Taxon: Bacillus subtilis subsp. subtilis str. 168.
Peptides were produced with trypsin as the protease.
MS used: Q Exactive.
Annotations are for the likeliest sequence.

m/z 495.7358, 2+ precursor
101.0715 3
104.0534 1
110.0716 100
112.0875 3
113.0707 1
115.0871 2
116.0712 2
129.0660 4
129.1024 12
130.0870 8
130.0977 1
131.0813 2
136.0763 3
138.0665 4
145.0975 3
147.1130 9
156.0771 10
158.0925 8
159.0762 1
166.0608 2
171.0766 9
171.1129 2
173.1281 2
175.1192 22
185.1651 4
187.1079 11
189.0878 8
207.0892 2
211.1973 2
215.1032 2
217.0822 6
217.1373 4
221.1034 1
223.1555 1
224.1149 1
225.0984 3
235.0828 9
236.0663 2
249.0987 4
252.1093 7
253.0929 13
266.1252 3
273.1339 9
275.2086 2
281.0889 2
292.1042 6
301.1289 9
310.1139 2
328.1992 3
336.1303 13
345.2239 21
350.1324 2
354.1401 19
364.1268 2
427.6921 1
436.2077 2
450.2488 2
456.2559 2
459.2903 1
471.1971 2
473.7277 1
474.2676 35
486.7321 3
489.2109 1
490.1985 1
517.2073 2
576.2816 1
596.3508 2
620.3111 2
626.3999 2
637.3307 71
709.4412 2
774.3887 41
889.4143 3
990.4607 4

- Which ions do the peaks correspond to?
  y1 +R 175.1192, y3 +GL 345.2239, y4 +E 474.2676, y5 +Y 637.3307, y6 +H 774.3887, y7 +D 889.4143, b2 +TD 217.0822, b3 +H 354.1401, b4 +Y 517.2073, y1-NH3 158.0925, y3-NH3 328.1992, y4-H2O 456.2559, y7-H2O 2+ 436.2077, b3-H2O 336.1303, a2 189.0878, a4 489.2109, precursor-H2O 2+ 486.7321, precursor 990.4607, GL internal 171.1129, DH-CO internal 225.0984, DH internal 253.0929, HY-CO internal 273.1339, HY internal 301.1289, YEG internal 350.1324, H immonium 110.0716, R-NH3 immonium 112.0875, Y immonium 136.0763

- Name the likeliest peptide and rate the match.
  1. TDHYEGLR (confidence 99%)

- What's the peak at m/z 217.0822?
  Identity of m/z 217.0822: b2 - the first 2 residues (TD), charge 1+.